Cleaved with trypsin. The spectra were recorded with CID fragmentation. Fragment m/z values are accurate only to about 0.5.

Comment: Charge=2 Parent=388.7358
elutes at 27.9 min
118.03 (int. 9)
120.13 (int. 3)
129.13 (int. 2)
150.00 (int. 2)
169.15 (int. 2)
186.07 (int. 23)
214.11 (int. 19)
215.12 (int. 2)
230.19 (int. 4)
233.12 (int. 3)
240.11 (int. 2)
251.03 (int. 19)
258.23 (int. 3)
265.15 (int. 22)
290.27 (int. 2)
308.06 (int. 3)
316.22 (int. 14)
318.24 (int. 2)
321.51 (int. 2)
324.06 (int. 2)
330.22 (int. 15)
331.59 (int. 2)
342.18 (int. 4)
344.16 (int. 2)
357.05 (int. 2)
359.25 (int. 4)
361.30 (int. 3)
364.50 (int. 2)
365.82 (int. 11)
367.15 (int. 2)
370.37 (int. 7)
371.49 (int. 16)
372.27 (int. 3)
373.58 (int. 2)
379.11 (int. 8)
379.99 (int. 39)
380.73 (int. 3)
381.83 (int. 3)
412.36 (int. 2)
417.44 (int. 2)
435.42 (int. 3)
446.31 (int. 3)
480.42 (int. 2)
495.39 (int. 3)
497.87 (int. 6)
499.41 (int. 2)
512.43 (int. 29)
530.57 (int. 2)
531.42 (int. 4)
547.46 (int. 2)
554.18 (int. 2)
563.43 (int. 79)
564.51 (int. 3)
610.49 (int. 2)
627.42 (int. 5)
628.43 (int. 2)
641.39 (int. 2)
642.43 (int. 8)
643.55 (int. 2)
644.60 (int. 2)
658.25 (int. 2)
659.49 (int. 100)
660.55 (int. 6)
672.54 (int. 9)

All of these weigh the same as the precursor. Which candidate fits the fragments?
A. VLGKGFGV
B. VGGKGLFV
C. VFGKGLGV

Option B. The number of matched b and y ions is 5 for A, 9 for B and 4 for C.

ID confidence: 0.90
Fragment assignments: {"659.49": "b7", "563.43": "y5", "379.99": "precursor-H2O^2", "512.43": "b6", "186.07": "a3", "265.15": "y2", "214.11": "b3", "118.03": "y1", "642.43": "b7-NH3", "660.55": "b7 M+1", "342.18": "b4", "564.51": "y5 M+1", "120.13": "F immonium", "643.55": "b7-NH3 M+1"}